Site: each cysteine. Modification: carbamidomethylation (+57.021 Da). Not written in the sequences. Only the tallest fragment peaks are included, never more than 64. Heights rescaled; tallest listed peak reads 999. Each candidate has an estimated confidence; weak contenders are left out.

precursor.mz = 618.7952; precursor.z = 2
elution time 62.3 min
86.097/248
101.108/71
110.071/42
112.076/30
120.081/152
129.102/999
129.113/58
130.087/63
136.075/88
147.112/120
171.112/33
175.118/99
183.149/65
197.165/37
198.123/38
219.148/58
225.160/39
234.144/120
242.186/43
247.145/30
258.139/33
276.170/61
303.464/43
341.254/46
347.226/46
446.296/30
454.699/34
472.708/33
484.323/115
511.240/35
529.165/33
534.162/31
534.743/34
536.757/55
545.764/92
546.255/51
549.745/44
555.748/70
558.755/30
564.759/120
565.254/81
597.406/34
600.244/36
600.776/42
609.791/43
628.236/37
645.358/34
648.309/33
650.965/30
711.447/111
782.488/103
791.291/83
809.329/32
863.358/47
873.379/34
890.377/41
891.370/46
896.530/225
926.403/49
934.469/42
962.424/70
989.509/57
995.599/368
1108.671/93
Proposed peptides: {"FKAEVYVLSK, carrying an iron(III) ion in place of three protons (+52.911 Da) at an undetermined site": "moderate, 75%"}
Explained peaks: [(147.112, "y1"), (234.144, "y2"), (347.226, "y3"), (446.296, "y4"), (276.170, "b2"), (529.165, "b4"), (791.291, "b6"), (129.102, "y1-H2O"), (130.087, "y1-NH3"), (609.791, "parent-H2O²⁺"), (86.097, "L/I immonium"), (101.108, "K immonium"), (120.081, "F immonium"), (136.075, "Y immonium")]

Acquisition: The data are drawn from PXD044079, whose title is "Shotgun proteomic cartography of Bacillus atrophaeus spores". The specimen is from Bacillus atrophaeus ATCC 9372. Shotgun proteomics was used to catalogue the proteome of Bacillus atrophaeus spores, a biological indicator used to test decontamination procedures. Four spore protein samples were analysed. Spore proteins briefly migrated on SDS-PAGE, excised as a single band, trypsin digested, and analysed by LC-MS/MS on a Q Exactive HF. The sample: strain: ATCC 9372; material: spores; extract: SDS-PAGE single band, trypsin digest. Protein digestion was performed with trypsin. Mass spectrometer: Q Exactive HF.